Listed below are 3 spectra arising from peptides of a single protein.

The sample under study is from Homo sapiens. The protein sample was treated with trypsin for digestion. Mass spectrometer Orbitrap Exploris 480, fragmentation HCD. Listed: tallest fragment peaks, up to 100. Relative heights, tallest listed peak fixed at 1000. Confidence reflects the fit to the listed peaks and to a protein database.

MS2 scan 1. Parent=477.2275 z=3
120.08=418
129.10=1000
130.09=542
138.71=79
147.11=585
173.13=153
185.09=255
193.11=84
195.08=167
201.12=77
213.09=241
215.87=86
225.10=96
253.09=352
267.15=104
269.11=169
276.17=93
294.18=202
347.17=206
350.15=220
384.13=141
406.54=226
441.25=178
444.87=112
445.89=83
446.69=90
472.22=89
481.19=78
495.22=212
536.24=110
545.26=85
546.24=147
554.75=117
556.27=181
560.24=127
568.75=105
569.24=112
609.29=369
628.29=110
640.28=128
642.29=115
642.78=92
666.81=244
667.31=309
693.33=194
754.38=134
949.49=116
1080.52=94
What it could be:
* PDHMKQHDFFK [confident, 99%]
Ion assignments:
mz,ion
147.11,y1
294.18,y2
441.25,y3
556.27,y4
693.33,y5
347.17,y5^2
949.49,y7
1080.52,y8
609.29,y9^2
406.54,y9^3
666.81,y10^2
444.87,y10^3
213.09,b2
350.15,b3
481.19,b4
495.22,b8^2
568.75,b9^2
642.29,b10^2
129.10,y1-H2O
130.09,y1-NH3
276.17,y2-H2O
195.08,b2-H2O
560.24,b9-NH3^2
185.09,a2
225.10,internal-DH-CO
253.09,internal-DH
269.11,internal-HM
384.13,internal-DHM
120.08,immonium F
667.31,y10^2 M+1

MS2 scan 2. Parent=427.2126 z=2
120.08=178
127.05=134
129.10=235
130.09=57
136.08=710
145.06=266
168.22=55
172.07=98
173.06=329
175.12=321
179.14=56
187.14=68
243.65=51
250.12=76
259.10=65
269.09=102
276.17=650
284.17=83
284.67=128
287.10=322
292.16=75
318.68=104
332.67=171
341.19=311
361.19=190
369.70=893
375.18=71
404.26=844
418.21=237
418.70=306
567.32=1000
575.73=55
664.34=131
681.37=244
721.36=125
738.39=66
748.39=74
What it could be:
* DGNYKTR [confident, 99%]
Ion assignments:
mz,ion
175.12,y1
276.17,y2
404.26,y3
567.32,y4
284.17,y4^2
681.37,y5
341.19,y5^2
738.39,y6
369.70,y6^2
173.06,b2
287.10,b3
664.34,y5-NH3
332.67,y5-NH3^2
721.36,y6-NH3
361.19,y6-NH3^2
269.09,b3-H2O
145.06,a2
259.10,a3
418.21,precursor-H2O^2
418.70,precursor-NH3^2
172.07,internal-GN
292.16,internal-YK
136.08,immonium Y

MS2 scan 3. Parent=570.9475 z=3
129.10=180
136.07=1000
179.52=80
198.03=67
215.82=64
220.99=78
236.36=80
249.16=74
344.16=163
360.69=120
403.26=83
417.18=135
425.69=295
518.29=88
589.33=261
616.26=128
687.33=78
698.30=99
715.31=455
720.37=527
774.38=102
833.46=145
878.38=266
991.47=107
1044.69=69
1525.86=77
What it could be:
* YNSHNVYIMADKQK [confident, 99%]
Ion assignments:
mz,ion
403.26,y3
518.29,y4
589.33,y5
720.37,y6
360.69,y6^2
833.46,y7
774.38,y13^2
715.31,b6
878.38,b7
991.47,b8
129.10,y1-H2O
698.30,b6-NH3
136.07,immonium Y

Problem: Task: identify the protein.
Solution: Green fluorescent protein (GFP, P42212, Aequorea victoria).

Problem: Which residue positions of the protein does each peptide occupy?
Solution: PDHMKQHDFFK (75-85), DGNYKTR (103-109), YNSHNVYIMADKQK (145-158).

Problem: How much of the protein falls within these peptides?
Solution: The peptides cover 32 of the 238 residues, i.e. 13%.